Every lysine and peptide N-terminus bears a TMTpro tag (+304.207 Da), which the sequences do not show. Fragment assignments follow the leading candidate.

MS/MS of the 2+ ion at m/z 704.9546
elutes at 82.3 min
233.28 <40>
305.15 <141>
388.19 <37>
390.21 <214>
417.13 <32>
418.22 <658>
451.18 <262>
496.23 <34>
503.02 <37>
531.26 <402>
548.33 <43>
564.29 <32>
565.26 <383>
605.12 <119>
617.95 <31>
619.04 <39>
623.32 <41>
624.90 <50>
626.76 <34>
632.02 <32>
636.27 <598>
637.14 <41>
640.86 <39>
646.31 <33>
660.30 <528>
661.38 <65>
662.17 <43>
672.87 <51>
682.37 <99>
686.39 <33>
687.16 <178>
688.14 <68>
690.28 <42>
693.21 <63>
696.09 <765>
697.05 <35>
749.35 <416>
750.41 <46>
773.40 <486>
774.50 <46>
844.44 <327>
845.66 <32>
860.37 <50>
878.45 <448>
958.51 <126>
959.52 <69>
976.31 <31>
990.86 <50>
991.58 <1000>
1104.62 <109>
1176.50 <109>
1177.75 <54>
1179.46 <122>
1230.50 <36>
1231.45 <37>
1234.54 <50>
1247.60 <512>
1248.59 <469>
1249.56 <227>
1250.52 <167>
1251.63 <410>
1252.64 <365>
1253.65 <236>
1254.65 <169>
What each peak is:
m/z 451.18: y1 +K
m/z 565.26: y2 +N
m/z 636.27: y3 +A
m/z 749.35: y4 +I
m/z 878.45: y5 +E
m/z 991.58: y6 +I
m/z 496.23: y6^2
m/z 418.22: b1 +I
m/z 531.26: b2 +I
m/z 660.30: b3 +E
m/z 773.40: b4 +I
m/z 844.44: b5 +A
m/z 958.51: b6 +N
m/z 548.33: y2-NH3
m/z 860.37: y5-H2O
m/z 390.21: a1
m/z 696.09: precursor-H2O^2
m/z 637.14: y3 iso1
m/z 661.38: b3 iso1
m/z 750.41: y4 iso1
m/z 774.50: b4 iso1
m/z 959.52: b6 iso1
Possible peptides:
1. IIEIANK | 99%
Mods: only the fixed ones | Monoisotopic mass: 1407.8946 Da | Precursor mass error: +0.0 ppm | Share of listed intensity explained: 61% | Cleavages seen: 6 of 6 | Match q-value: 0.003 | From protein: Myeloid cell nuclear differentiation antigen (MNDA, P41218) | Position in protein: 299-305 | Precursor neutral mass: 1407.895 Da | Stretches of unproven order: none

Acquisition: Sample from Homo sapiens. Anti-FLAG M2 immunoprecipitation from THP-1 lysates, on-bead LysC/trypsin digestion, TMTpro 16-plex labelling, high-pH reversed-phase fractionation into superfractions; nanoAcquity UPLC, 50 cm EasySpray column, Orbitrap Fusion Lumos SPS-MS3. The sample: strain: THP-1; material: cells, anti-FLAG immunoprecipitate; treatment: anti-FLAG pull-down; mixed bait: parental, FLAG-KANSL2, FLAG-KANSL3, FLAG-KAT8. The proteins had been digested by trypsin. Fragment spectra were generated by CID and measured on Orbitrap Fusion Lumos. The fragment scans are low resolution (about ±0.5 m/z).